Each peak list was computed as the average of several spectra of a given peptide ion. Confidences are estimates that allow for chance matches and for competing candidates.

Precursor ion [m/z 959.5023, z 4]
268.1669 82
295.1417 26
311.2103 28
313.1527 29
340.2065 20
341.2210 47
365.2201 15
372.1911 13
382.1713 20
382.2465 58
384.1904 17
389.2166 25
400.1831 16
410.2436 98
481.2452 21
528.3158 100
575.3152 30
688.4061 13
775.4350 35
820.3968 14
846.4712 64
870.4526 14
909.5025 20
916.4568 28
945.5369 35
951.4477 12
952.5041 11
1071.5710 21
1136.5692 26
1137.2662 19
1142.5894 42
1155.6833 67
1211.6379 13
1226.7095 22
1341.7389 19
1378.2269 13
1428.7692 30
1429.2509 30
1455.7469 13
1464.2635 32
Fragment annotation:
y3	389.2166
y5	575.3152
y6	688.4061
y7	775.4350
y8	846.4712
y9	945.5369
y11	1155.6833
y12	1226.7095
y13	1341.7389
y18²⁺	952.5041
y20²⁺	1071.5710
y26²⁺	1378.2269
y27²⁺	1428.7692
y28²⁺	1464.2635
y33³⁺	1142.5894
b3	268.1669
b5	410.2436
b26³⁺	870.4526
y3-NH3	372.1911
y28-NH3²⁺	1455.7469
a5	382.2465
int(PSQ-H2O)	295.1417
int(PSQ)	313.1527
int(APSQ)	384.1904
int(PSQS)	400.1831
int(EIHT)	481.2452
y27²⁺+i	1429.2509
Peptide call: APVAAPSQSVATGTVNEIHTSPYSKDAPLVASLSVNQK
Certainty: good
Chemical formula: C167H272N46O57
Theoretical neutral mass: 3833.9799 Da
Residues the ladder does not order: A1-V3, P6-V10, G13-I18, H19-T20, S21-K25, P28-L29, S34-V35, N36-K38

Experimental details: Derived from Escherichia coli. Tandem mass spectra were obtained by HCD.